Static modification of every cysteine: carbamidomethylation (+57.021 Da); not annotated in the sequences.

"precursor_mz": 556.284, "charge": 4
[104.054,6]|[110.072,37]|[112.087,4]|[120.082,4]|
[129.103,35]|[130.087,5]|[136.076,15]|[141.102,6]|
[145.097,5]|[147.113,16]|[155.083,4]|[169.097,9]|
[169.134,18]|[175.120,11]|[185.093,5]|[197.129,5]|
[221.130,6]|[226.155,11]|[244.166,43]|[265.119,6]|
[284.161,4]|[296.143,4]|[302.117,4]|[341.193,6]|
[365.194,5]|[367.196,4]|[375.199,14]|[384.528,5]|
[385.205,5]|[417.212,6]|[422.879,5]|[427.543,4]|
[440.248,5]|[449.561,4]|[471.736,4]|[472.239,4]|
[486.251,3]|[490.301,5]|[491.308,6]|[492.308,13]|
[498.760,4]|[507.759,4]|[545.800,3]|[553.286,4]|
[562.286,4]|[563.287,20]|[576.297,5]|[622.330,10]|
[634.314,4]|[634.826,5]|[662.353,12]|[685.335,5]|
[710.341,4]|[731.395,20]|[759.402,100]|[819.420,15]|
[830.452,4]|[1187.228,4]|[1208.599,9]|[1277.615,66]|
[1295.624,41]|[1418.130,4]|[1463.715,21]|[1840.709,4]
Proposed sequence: PSRPPSHPSAHGSPAPVSTMPK [99%]
Formula: C96H152N30O29S; Calculated monoisotopic mass: 2221.1062 Da; Bond coverage: 14 of 21; Stretches of unproven order: P1-S2, P4-S6, H7-S9, S18-M20
Fragment assignments:
* 147.113 = y1+
* 244.166 = y2+
* 563.287 = y5+
* 662.353 = y6+
* 830.452 = y8+
* 185.093 = b2+
* 341.193 = b3+
* 622.330 = b6+
* 472.239 = b9++
* 507.759 = b10++
* 576.297 = b11++
* 384.528 = b11+++
* 1208.599 = b12+
* 1295.624 = b13+
* 1463.715 = b15+
* 129.103 = y1-H2O+
* 130.087 = y1-NH3+
* 226.155 = y2-H2O+
* 498.760 = b10-H2O++
* 1277.615 = b13-H2O+
* 141.102 = internal PA-CO
* 169.097 = internal PA
* 169.134 = internal PV-CO
* 197.129 = internal PV
* 284.161 = internal PVS
* 385.205 = internal PVST
* 104.054 = Imm-M
* 110.072 = Imm-H
* 112.087 = Imm-R-NH3

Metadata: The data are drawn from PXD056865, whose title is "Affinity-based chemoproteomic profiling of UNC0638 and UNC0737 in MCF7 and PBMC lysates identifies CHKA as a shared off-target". The origin of the sample is Homo sapiens. Experimental condition: strain: MCF7; material: whole cell lysate; extract: affinity pull-down on immobilised UNC0965 (biotinylated UNC0638). Proteolysis was carried out with trypsin. Acquired on Q Exactive. Fragment m/z values are singly charged equivalents where a charge could be assigned, and as recorded otherwise.